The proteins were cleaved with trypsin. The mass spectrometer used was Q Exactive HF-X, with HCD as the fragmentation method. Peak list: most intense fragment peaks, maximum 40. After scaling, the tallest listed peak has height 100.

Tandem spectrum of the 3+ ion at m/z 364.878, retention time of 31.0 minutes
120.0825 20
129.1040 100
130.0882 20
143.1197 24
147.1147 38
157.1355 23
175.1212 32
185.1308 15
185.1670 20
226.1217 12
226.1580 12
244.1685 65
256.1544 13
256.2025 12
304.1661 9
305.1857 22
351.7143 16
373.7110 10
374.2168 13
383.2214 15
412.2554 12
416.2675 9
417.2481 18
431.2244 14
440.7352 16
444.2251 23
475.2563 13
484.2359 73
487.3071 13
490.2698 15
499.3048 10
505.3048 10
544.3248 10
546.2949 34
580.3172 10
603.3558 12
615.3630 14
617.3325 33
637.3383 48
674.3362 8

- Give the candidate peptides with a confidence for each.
  - LVDKGYIER, 0.99

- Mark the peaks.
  {"175.1212": "y1", "185.1670": "a2", "304.1661": "y2", "374.2168": "y6-H2O^2", "383.2214": "y6^2", "417.2481": "y3", "440.7352": "y7^2", "490.2698": "y8^2", "580.3172": "y4", "637.3383": "y5"}

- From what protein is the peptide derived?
  MarR family transcriptional regulator (KII88_02145, A0AB35FYE4, Leuconostoc gelidum), residues 79 to 87 (other genes whose proteins hold it: 1).

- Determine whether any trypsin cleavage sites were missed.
  missed=1; after K4.